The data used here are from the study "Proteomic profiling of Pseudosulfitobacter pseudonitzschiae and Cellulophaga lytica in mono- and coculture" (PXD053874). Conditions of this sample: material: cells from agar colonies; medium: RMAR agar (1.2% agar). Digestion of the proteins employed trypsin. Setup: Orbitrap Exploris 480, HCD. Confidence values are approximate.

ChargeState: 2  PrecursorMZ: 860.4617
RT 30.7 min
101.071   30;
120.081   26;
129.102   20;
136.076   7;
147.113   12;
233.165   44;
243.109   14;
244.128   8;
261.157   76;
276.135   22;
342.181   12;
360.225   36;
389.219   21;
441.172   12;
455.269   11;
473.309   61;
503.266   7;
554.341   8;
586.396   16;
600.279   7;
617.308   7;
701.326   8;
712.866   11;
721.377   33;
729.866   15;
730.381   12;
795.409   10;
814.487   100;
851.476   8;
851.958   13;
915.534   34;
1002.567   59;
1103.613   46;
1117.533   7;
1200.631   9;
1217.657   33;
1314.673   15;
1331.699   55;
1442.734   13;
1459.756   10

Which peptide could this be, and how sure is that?
IFQNNTSTPMILVNK
Conf.: confident

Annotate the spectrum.
147.113 → y1
360.225 → y3
473.309 → y4
586.396 → y5
814.487 → y7
915.534 → y8
1002.567 → y9
1103.613 → y10
1217.657 → y11
1331.699 → y12
730.381 → y13^2
261.157 → b2
389.219 → b3
503.266 → b4
617.308 → b5
1459.756 → b13
129.102 → y1-18
244.128 → y2-17
1200.631 → y11-17
1314.673 → y12-17
721.377 → y13-18^2
795.409 → y14-17^2
600.279 → b5-17
701.326 → b6-17
1442.734 → b13-17
233.165 → a2
243.109 → int. QN
276.135 → int. FQ
455.269 → int. PMIL
554.341 → int. PMILV
101.071 → immonium Q
120.081 → immonium F

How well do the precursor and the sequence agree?
Theoretical m/z = 860.4585, thus error = +3.7 ppm.

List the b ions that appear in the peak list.
b2, b3, b4, b5 and b13.

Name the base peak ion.
The signal at m/z 814.487 is annotated y7: the last 7 residues (PMILVNK), charge 1+.